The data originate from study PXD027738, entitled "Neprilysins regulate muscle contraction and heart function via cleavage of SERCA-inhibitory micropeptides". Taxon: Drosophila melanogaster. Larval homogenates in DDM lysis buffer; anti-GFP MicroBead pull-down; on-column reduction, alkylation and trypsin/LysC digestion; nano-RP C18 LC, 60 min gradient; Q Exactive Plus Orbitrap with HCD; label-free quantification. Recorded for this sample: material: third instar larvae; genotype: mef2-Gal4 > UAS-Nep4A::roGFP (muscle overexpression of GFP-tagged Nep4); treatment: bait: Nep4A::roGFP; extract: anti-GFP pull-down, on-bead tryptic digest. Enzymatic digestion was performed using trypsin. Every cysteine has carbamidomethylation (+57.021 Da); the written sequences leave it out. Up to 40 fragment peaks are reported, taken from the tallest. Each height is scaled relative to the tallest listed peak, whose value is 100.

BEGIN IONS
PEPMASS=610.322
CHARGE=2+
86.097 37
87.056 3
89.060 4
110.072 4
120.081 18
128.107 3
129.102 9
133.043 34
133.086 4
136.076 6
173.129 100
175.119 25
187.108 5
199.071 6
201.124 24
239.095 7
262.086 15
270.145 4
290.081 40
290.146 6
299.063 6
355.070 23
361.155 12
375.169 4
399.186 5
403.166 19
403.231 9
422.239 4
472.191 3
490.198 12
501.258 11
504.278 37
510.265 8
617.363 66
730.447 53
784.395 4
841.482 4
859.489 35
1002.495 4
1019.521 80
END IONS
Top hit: SICEILTLDR, high
Monoisotopic mass: 1218.6278 Da
Explained intensity: 84%
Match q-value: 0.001
From protein: Protein DEK (Dek, Q8T0D3)
Protein positions: 298-307
Taxon: Drosophila melanogaster
Measured neutral mass: 1218.629 Da
Annotation:
ion	m/z
immonium L/I	86.097
immonium C(cam)	133.043
a2	173.129
y1	175.119
b2	201.124
internal CE-CO	262.086
internal CE	290.081
y2	290.146
b3	361.155
internal ICE	403.166
y3	403.231
b4-H2O	472.191
b4	490.198
y8-H2O++	501.258
y4	504.278
y8++	510.265
y5	617.363
y6	730.447
y7-H2O	841.482
y7	859.489
y8-NH3	1002.495
y8	1019.521